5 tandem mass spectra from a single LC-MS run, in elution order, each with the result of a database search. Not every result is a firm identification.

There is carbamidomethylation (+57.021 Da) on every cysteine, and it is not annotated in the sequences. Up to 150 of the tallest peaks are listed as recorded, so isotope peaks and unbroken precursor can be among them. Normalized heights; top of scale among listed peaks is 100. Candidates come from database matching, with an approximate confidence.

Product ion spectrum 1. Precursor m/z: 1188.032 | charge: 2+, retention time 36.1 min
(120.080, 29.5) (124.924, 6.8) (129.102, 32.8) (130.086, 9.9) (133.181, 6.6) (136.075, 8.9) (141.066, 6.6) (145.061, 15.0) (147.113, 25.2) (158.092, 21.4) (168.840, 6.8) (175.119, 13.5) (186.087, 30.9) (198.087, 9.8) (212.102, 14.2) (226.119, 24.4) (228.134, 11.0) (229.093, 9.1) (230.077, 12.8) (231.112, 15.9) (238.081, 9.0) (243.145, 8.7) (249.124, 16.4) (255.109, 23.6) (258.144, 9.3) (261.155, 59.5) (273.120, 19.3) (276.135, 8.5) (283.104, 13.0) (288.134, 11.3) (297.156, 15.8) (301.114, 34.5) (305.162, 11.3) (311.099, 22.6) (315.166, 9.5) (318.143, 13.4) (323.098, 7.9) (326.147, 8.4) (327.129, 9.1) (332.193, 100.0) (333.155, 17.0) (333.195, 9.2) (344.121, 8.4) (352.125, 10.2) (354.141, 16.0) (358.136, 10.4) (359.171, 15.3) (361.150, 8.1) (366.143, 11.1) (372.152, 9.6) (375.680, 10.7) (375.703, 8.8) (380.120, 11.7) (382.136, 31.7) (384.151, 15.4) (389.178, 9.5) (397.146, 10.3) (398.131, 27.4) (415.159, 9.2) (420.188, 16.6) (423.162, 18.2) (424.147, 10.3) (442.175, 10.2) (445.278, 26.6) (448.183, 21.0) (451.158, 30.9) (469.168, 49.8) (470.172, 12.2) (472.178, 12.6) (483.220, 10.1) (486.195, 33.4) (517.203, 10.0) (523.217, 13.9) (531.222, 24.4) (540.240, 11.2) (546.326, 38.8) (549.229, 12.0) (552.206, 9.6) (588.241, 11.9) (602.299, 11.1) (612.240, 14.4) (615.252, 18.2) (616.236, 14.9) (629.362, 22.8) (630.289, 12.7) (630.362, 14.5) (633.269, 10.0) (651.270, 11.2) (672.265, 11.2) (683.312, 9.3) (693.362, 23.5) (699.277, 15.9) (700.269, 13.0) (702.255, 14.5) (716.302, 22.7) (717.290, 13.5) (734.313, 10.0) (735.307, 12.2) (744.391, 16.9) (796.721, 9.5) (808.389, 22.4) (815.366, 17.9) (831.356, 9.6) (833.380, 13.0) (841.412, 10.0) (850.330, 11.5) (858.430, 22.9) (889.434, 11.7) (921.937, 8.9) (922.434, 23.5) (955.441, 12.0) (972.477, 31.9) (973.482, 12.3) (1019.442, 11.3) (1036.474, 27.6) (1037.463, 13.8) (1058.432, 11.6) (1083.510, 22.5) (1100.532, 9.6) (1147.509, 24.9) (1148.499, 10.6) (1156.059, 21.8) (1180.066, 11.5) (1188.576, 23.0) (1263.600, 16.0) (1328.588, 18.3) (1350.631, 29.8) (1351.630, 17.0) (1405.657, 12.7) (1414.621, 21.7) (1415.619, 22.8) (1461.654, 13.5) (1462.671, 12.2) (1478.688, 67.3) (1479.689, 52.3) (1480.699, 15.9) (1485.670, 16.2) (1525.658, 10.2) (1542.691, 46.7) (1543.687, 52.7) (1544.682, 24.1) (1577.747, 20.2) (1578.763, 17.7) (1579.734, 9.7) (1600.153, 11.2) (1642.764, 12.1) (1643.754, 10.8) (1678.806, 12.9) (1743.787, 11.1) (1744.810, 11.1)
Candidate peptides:
  NAN(deam)GGAFTVGASYQNNDM(ox)TIANK | confident
Modifications: deamidation on N3 and oxidation on M18
Elemental formula: C98H151N29O38S
Residues whose order the peaks leave open: N1-A2, S12-Q14
Marked peaks:
- 120.080: immonium F
- 129.102: y1-H2O
- 130.086: y1-NH3
- 136.075: immonium Y
- 147.113: y1
- 158.092: a2
- 186.087: b2
- 228.134: int(VGA)
- 229.093: int(NN)
- 230.077: int(ND)
- 231.112: int(FT-H2O)
- 243.145: y2-H2O
- 249.124: int(FT)
- 258.144: int(TVG)
- 261.155: y2
- 273.120: a3
- 276.135: int(GAF)
- 283.104: b3-H2O
- 301.114: b3
- 315.166: y3-NH3
- 332.193: y3
- 333.155: int(GGAF)
- 333.195: y3 isotope
- 344.121: int(NND)
- 358.136: b4
- 397.146: b5-H2O
- 398.131: b5-NH3
- 415.159: b5
- 445.278: y4
- 469.168: b6-NH3
- 470.172: b6-NH3 isotope
- 472.178: int(QNND)
- 486.195: b6
- 546.326: y5
- 615.252: b7-H2O
- 616.236: b7-NH3
- 629.362: y6-CH4SO
- 630.362: y6-CH4SO isotope
- 633.269: b7
- 693.362: y6
- 716.302: b8-H2O
- 717.290: b8-NH3
- 734.313: b8
- 744.391: y7-CH4SO
- 808.389: y7
- 815.366: b9-H2O
- 833.380: b9
- 858.430: y8-CH4SO
- 922.434: y8
- 972.477: y9-CH4SO
- 973.482: y9-CH4SO isotope
- 1019.442: y9-NH3
- 1036.474: y9
- 1100.532: y10-CH4SO
- 1147.509: y10-NH3
- 1263.600: y11-CH4SO
- 1350.631: y12-CH4SO
- 1351.630: y12-CH4SO isotope
- 1414.621: y12
- 1415.619: y12 isotope
- 1478.688: y14-CH4SO
- 1479.689: y14-CH4SO isotope
- 1480.699: y14-CH4SO 2nd isotope
- 1485.670: y13
- 1525.658: y14-NH3
- 1542.691: y14
- 1543.687: y14 isotope
- 1544.682: y14 2nd isotope
- 1678.806: y16-CH4SO

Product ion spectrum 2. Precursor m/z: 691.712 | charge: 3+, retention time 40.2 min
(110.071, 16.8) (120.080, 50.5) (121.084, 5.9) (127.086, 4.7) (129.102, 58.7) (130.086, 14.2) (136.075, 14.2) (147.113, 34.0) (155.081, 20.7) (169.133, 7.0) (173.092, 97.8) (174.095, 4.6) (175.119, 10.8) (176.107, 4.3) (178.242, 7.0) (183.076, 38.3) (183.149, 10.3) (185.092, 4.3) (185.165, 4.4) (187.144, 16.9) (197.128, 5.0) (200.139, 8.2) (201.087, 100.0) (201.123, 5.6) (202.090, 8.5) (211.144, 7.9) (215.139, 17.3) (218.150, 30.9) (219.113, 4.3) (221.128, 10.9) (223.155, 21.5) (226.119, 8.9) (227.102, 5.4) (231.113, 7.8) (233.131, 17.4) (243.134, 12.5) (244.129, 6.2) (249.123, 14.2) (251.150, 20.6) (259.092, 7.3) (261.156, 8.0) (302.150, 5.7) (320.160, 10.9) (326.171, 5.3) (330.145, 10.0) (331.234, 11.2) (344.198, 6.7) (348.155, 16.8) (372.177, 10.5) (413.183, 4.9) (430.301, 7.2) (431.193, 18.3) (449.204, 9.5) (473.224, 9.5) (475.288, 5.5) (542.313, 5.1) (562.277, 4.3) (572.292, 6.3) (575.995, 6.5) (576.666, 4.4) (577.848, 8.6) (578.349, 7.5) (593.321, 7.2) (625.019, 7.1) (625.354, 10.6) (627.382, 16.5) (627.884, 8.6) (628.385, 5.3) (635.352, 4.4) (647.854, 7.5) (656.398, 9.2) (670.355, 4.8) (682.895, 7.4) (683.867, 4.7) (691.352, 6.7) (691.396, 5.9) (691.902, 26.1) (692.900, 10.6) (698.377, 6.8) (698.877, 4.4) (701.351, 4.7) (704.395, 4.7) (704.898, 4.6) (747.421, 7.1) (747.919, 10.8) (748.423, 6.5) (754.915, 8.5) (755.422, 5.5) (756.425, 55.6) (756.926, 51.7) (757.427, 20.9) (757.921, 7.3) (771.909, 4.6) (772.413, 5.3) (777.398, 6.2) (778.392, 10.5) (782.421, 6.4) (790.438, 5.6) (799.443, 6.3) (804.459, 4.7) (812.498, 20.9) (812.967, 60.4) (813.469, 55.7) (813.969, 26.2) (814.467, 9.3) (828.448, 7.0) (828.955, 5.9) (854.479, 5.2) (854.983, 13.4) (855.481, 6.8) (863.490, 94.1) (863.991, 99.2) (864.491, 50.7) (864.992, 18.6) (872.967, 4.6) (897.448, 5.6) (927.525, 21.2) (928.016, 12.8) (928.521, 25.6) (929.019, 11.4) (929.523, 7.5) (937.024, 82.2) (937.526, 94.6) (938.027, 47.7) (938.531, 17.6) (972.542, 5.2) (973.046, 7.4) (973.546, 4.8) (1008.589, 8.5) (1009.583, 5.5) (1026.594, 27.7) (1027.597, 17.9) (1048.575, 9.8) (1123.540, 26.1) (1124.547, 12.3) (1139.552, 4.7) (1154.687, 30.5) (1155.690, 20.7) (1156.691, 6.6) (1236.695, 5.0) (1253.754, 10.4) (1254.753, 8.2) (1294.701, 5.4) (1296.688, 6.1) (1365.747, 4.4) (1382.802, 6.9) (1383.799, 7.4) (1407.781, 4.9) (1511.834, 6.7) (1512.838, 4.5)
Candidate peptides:
  (ac)-SAFTLEEVKVDRPEVIAK | fairly confident
Modifications: acetylation on the N-terminus
Elemental formula: C93H153N23O30
Residues whose order the peaks leave open: P13-E14
Marked peaks:
- 120.080: immonium F
- 121.084: immonium F isotope
- 129.102: y1-H2O
- 130.086: y1-NH3
- 147.113: y1
- 173.092: a2
- 174.095: a2 isotope
- 183.076: b2-H2O
- 187.144: int(TL-CO)
- 197.128: int(TL-H2O)
- 200.139: y2-H2O
- 201.087: b2
- 201.123: y2-NH3
- 202.090: b2 isotope
- 215.139: int(TL)
- 218.150: y2
- 219.113: int(AF)
- 221.128: int(FT-CO)
- 227.102: int(PE)
- 231.113: int(FT-H2O)
- 243.134: int(LE)
- 249.123: int(FT)
- 259.092: int(EE)
- 320.160: a3
- 326.171: int(PEV)
- 330.145: b3-H2O
- 331.234: y3
- 348.155: b3
- 372.177: int(LEE)
- 430.301: y4
- 431.193: b4-H2O
- 449.204: b4
- 473.224: int(TLEE)
- 542.313: y5-NH3
- 575.995: y15+++
- 577.848: y10++
- 578.349: y10++ isotope
- 625.019: y16+++
- 625.354: y16+++ isotope
- 627.382: y11++
- 627.884: y11++ isotope
- 628.385: y11++ 2nd isotope
- 656.398: y6
- 682.895: y12-H2O++
- 747.421: y13-H2O++
- 747.919: y13-NH3++
- 748.423: y13-NH3++ isotope
- 756.425: y13++
- 756.926: y13++ isotope
- 757.427: y13++ 2nd isotope
- 804.459: y14-NH3++
- 812.498: y7
- 812.967: y14++
- 813.469: y14++ isotope
- 813.969: y14++ 2nd isotope
- 814.467: y14++ 3rd isotope
- 854.479: y15-H2O++
- 854.983: y15-NH3++
- 855.481: y15-NH3++ isotope
- 863.490: y15++
- 863.991: y15++ isotope
- 864.491: y15++ 2nd isotope
- 864.992: y15++ 3rd isotope
- 927.525: y8
- 937.024: y16++
- 937.526: y16++ isotope
- 938.027: y16++ 2nd isotope
- 938.531: y16++ 3rd isotope
- 972.542: y17++
- 973.046: y17++ isotope
- 973.546: y17++ 2nd isotope
- 1008.589: y9-H2O
- 1009.583: y9-H2O isotope
- 1026.594: y9
- 1027.597: y9 isotope
- 1154.687: y10
- 1155.690: y10 isotope
- 1156.691: y10 2nd isotope
- 1253.754: y11
- 1254.753: y11 isotope
- 1382.802: y12
- 1383.799: y12 isotope
- 1511.834: y13
- 1512.838: y13 isotope

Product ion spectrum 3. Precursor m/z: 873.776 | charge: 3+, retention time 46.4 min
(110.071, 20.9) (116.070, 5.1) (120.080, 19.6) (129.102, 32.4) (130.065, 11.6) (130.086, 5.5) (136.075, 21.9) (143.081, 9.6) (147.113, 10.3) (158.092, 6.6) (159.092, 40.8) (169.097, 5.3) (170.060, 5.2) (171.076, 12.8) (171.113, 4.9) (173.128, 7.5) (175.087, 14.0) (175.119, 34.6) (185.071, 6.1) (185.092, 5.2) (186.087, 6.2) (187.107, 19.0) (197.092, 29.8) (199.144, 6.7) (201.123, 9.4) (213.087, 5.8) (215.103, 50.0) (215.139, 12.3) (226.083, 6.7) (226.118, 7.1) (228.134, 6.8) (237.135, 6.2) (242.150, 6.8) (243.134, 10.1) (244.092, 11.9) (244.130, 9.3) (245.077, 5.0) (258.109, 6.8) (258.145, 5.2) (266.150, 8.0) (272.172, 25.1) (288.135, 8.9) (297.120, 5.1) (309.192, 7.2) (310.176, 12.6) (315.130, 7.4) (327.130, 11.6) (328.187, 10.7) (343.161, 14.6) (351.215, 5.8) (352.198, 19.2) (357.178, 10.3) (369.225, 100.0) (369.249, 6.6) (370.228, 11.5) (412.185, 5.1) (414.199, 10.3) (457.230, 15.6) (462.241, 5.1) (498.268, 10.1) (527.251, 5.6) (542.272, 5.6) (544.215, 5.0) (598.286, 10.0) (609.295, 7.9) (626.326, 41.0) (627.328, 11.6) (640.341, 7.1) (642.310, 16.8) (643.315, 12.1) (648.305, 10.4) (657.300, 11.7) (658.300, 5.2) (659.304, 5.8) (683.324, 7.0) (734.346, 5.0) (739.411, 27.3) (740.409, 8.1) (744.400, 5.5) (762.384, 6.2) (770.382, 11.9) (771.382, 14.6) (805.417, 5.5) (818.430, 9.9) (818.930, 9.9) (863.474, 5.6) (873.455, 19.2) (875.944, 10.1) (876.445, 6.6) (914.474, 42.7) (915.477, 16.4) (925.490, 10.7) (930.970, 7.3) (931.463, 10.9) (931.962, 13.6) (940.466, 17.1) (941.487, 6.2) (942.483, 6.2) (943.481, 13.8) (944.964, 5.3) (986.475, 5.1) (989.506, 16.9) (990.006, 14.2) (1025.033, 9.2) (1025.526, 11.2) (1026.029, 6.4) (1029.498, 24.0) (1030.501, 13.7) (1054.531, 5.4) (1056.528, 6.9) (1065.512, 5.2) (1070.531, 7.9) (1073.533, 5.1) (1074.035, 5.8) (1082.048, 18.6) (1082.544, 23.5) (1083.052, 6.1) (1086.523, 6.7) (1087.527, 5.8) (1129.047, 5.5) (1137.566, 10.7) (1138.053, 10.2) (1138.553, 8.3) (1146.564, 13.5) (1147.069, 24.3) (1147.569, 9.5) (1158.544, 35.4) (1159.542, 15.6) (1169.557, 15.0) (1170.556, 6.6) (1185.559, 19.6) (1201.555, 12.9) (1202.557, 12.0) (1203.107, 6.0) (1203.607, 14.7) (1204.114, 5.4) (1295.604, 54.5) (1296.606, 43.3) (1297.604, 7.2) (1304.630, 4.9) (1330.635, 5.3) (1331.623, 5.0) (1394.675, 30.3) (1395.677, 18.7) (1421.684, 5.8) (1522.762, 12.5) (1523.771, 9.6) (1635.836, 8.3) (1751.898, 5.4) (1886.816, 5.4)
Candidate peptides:
  (+26)-TSIENAVQDIKVHEDGTITFGYR | fairly confident
Modifications: an acetaldehyde adduct on the N-terminus
Residues whose order the peaks leave open: T1-S2, V7-Q8, G16-T19, F20-Y22
Marked peaks:
- 110.071: immonium H
- 120.080: immonium F
- 136.075: immonium Y
- 158.092: y1-NH3
- 171.113: int(AV)
- 173.128: int(SI-CO)
- 175.119: y1
- 186.087: int(NA)
- 187.107: a2
- 197.092: b2-H2O
- 201.123: int(SI)
- 215.103: b2
- 215.139: int(TI)
- 226.083: int(EN-H2O)
- 228.134: int(VQ)
- 237.135: int(VH)
- 243.134: int(IE)
- 244.092: int(EN)
- 245.077: int(ED)
- 297.120: int(ENA-H2O)
- 310.176: b3-H2O
- 315.130: int(ENA)
- 328.187: b3
- 343.161: int(VQD)
- 357.178: int(IEN)
- 414.199: int(ENAV)
- 457.230: b4
- 542.272: y4
- 642.310: b6
- 643.315: b6 isotope
- 648.305: y11++
- 818.430: y14++
- 818.930: y14++ isotope
- 875.944: y15++
- 876.445: y15++ isotope
- 914.474: y8
- 915.477: y8 isotope
- 930.970: y16-H2O++
- 931.463: y16-NH3++
- 931.962: y16-NH3++ isotope
- 989.506: y17++
- 990.006: y17++ isotope
- 1025.033: y18++
- 1025.526: y18++ isotope
- 1026.029: y18++ 2nd isotope
- 1029.498: y9
- 1030.501: y9 isotope
- 1073.533: y19-NH3++
- 1074.035: y19-NH3++ isotope
- 1082.048: y19++
- 1082.544: y19++ isotope
- 1083.052: y19++ 2nd isotope
- 1137.566: y20-H2O++
- 1138.053: y20-NH3++
- 1138.553: y20-NH3++ isotope
- 1146.564: y20++
- 1147.069: y20++ isotope
- 1147.569: y20++ 2nd isotope
- 1158.544: y10
- 1159.542: y10 isotope
- 1203.107: y21++
- 1203.607: y21++ isotope
- 1204.114: y21++ 2nd isotope
- 1295.604: y11
- 1296.606: y11 isotope
- 1297.604: y11 2nd isotope
- 1394.675: y12
- 1395.677: y12 isotope
- 1522.762: y13
- 1523.771: y13 isotope

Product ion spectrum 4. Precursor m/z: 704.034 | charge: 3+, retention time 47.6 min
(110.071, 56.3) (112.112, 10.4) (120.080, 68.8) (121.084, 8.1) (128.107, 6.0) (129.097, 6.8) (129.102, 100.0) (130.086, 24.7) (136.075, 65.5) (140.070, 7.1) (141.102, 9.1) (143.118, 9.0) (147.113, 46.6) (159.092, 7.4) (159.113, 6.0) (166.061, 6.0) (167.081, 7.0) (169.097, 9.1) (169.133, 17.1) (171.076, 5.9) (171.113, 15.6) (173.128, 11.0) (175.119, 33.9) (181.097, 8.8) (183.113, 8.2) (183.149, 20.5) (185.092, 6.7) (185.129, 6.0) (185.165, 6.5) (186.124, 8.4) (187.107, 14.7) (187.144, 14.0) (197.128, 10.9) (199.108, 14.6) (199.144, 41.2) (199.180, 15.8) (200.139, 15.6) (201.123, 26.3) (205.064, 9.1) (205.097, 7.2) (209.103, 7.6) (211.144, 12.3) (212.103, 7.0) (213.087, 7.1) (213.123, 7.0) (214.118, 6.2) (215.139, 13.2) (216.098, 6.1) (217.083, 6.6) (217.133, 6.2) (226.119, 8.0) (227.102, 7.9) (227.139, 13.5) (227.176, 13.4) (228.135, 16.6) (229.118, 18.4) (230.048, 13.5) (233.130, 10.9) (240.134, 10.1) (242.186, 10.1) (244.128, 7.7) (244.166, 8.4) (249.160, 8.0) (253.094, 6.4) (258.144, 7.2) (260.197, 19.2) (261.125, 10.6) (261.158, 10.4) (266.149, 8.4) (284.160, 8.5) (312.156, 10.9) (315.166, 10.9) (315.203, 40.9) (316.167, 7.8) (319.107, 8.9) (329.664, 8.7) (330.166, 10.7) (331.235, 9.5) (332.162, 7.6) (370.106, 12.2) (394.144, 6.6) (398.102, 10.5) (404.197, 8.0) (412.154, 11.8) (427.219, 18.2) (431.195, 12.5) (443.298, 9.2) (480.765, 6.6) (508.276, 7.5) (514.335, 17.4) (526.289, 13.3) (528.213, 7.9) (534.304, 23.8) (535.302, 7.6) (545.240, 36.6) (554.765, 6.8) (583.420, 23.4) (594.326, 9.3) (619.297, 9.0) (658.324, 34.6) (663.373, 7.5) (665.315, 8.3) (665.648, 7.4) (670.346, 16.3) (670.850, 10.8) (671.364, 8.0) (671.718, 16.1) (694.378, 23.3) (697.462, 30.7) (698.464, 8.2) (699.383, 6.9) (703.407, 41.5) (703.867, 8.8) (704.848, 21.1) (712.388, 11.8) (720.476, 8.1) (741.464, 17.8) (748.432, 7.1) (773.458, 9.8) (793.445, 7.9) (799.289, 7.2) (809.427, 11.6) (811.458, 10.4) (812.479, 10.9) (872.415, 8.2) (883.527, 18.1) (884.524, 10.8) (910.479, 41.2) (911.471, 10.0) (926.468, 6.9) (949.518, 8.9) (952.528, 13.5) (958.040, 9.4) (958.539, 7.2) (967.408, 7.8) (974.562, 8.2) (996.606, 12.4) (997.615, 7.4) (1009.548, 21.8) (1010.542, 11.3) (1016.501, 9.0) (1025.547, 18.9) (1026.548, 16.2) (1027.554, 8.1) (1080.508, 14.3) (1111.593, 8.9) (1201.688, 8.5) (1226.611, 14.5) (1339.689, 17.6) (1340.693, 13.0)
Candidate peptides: unknown

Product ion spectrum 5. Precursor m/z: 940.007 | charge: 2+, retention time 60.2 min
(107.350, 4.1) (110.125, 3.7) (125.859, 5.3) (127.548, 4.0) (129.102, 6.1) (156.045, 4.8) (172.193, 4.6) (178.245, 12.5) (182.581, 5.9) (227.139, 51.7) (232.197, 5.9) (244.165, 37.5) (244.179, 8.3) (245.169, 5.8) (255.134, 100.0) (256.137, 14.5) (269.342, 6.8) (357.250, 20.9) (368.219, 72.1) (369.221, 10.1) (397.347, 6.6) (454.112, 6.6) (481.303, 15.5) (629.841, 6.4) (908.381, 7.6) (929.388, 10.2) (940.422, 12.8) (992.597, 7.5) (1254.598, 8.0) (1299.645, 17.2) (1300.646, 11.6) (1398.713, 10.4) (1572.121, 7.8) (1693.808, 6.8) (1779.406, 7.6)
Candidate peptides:
  (+26)-EVLLVDEDNNELILPK | tentative
Marked peaks:
- 129.102: y1-H2O
- 227.139: a2
- 244.165: y2
- 245.169: y2 isotope
- 255.134: b2
- 256.137: b2 isotope
- 357.250: y3
- 368.219: b3
- 369.221: b3 isotope
- 481.303: b4
- 1299.645: y11
- 1300.646: y11 isotope
- 1398.713: y12

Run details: Taxon: Prevotella intermedia ATCC 25611 = DSM 20706. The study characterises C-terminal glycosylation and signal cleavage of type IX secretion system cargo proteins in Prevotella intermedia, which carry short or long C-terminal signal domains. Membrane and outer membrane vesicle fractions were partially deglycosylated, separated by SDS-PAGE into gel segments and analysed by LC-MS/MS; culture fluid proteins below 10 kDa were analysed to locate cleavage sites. Sample details: strain: ATCC 25611; medium: brain-heart infusion and tryptic soy broth with hemin, vitamin K and cysteine; time: 24 h growth. The sample was digested using trypsin. These spectra were measured on Orbitrap Fusion Lumos.